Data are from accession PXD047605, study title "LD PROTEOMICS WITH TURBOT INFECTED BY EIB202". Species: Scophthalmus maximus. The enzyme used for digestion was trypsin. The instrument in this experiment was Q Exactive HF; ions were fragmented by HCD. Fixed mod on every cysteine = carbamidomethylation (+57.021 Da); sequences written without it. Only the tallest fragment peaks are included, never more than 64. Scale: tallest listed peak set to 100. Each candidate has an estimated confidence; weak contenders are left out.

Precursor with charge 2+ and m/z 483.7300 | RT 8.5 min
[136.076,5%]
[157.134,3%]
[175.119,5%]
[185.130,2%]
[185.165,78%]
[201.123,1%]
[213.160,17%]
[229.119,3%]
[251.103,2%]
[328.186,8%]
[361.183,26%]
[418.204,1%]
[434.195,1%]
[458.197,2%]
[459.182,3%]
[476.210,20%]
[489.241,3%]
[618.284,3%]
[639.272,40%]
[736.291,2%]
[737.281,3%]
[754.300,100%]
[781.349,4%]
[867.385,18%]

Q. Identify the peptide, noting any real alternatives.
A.
- VIDYN[Deamidated]GER (99%)

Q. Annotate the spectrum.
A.
Imm-Y	136.076
y1	175.119
a2	185.165
internal-ID-28	201.123
b2	213.160
internal-ID	229.119
b3	328.186
y3	361.183
y7^2	434.195
y4-18	458.197
y4-17	459.182
y4	476.210
y5	639.272
y6-18	736.291
y6	754.300
y7	867.385

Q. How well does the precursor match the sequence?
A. Theoretical m/z = 483.7300, thus error = 0.0 ppm.

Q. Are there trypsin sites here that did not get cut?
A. No site was missed.